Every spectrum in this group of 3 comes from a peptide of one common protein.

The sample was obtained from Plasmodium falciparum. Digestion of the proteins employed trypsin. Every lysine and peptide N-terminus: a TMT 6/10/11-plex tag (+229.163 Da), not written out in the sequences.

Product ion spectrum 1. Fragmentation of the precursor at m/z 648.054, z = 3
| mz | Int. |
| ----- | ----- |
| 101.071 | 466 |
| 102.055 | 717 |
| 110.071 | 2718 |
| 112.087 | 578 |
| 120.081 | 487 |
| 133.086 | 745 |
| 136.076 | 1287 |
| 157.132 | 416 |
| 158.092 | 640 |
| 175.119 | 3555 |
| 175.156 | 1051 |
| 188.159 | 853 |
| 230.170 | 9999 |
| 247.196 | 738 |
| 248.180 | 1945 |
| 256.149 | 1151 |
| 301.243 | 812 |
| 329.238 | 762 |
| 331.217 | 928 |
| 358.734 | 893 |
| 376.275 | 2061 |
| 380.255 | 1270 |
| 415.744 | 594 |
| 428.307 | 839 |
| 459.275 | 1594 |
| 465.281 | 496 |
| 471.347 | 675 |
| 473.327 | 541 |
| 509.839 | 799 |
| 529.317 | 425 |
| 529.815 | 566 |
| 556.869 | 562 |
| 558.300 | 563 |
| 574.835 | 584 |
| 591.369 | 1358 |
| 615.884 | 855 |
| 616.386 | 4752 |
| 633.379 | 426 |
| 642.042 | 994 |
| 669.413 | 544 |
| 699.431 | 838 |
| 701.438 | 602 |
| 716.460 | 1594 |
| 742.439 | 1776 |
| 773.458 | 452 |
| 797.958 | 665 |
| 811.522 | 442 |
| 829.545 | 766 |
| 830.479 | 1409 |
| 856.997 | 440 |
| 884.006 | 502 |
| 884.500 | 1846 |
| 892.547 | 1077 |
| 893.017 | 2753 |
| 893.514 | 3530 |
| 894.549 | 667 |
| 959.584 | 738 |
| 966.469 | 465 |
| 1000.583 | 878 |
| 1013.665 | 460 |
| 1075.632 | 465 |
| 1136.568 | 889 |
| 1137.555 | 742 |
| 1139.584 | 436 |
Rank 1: TQPLTNVAEINKR 99%
Matched peaks: 230.170: whole tag | 175.119: y(1) | 884.500: b(6) | 742.439: y(11)^2 | 459.275: b(2) | 380.255: y(4)^2 | 331.217: b(1) | 959.584: y(6) | 102.055: imm E | 797.958: y(12)-NH3^2 | 158.092: y(1)-NH3 | 112.087: imm R-NH3 | 669.413: b(4) | 101.071: imm Q

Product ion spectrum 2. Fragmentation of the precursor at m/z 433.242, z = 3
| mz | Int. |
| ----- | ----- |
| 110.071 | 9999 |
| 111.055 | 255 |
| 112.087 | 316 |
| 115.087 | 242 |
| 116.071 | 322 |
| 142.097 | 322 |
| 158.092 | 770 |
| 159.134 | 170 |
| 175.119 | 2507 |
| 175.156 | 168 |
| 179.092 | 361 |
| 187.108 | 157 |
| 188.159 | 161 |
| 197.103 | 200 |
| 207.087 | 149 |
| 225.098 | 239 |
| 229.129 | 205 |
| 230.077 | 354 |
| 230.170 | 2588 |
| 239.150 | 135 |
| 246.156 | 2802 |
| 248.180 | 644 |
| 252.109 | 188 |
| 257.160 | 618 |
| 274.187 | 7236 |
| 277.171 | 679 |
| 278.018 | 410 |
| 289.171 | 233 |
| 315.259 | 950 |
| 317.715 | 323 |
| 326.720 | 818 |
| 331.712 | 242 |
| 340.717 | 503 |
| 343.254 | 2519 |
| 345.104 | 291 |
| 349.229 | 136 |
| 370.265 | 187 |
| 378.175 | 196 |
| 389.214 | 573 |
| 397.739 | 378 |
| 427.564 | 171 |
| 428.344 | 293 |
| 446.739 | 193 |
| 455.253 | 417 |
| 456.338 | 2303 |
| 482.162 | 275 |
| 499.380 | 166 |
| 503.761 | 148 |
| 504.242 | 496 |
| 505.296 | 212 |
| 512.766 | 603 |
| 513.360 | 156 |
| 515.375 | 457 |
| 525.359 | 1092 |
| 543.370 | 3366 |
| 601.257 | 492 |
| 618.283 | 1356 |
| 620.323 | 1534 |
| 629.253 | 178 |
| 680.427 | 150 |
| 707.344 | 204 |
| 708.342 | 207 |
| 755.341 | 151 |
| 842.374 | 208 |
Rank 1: IISHNDDVR 99%
Matched peaks: 110.071: imm H | 274.187: y(2) | 543.370: b(3) | 230.170: whole tag | 343.254: b(1) | 175.119: y(1) | 456.338: b(2) | 618.283: y(5) | 525.359: b(3)-H2O | 315.259: a(1) | 158.092: y(1)-NH3 | 257.160: y(2)-NH3 | 512.766: b(7)^2 | 389.214: y(3) | 340.717: b(4)^2 | 504.242: y(4) | 601.257: y(5)-NH3 | 515.375: a(3) | 455.253: b(6)^2 | 397.739: b(5)^2 | 230.077: internal ND | 112.087: imm R-NH3 | 428.344: a(2) | 345.104: internal NDD | 482.162: internal HNDD | 331.712: b(4)-H2O^2 | 225.098: internal SH | 842.374: y(7) | 197.103: internal SH-CO | 378.175: y(6)^2 | 446.739: b(6)-NH3^2 | 252.109: internal HN | 427.564: parent-NH3^3 | 755.341: y(6) | 680.427: b(4) | 207.087: internal SH-H2O | 503.761: b(7)-H2O^2

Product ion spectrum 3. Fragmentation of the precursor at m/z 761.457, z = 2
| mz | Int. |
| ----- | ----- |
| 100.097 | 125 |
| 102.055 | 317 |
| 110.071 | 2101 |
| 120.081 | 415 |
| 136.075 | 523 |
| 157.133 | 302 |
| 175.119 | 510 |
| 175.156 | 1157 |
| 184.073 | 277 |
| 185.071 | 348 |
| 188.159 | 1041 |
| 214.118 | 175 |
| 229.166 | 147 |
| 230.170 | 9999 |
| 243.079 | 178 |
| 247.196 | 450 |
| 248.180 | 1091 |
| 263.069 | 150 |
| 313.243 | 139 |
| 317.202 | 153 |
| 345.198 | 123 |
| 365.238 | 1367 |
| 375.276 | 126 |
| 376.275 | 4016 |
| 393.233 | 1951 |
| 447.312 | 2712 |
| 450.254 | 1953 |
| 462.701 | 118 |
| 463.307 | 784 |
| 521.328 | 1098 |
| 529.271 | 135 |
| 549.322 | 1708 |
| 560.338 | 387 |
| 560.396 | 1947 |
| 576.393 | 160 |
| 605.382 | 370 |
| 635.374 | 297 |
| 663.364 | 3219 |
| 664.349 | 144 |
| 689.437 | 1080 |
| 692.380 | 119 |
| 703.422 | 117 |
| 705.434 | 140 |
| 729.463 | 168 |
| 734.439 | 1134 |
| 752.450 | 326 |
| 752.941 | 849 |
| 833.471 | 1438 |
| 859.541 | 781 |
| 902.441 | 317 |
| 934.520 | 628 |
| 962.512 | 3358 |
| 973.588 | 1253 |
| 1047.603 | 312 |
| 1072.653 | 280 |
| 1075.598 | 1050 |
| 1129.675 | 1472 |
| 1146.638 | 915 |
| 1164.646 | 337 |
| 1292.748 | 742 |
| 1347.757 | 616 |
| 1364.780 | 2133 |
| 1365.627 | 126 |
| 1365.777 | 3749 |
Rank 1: YGVNVAEIAK 99%
Matched peaks: 230.170: whole tag | 376.275: y(1) | 962.512: b(7) | 663.364: b(4) | 447.312: y(2) | 450.254: b(2) | 393.233: b(1) | 560.396: y(3) | 549.322: b(3) | 1129.675: y(9) | 833.471: b(6) | 365.238: a(1) | 973.588: y(7) | 521.328: a(3) | 689.437: y(4) | 1075.598: b(8) | 1146.638: b(9) | 752.941: parent-NH3^2 | 859.541: y(6) | 934.520: a(7) | 136.075: imm Y | 752.450: parent-H2O^2 | 102.055: imm E | 1047.603: a(8) | 635.374: a(4) | 1072.653: y(8) | 214.118: internal VN

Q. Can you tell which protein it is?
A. DNA mismatch repair enzyme (MutS, Q86G84).

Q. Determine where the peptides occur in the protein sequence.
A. IISHNDDVR (111-119), TQPLTNVAEINKR (213-225), YGVNVAEIAK (719-728).

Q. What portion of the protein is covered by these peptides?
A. 32/811 residues (4%).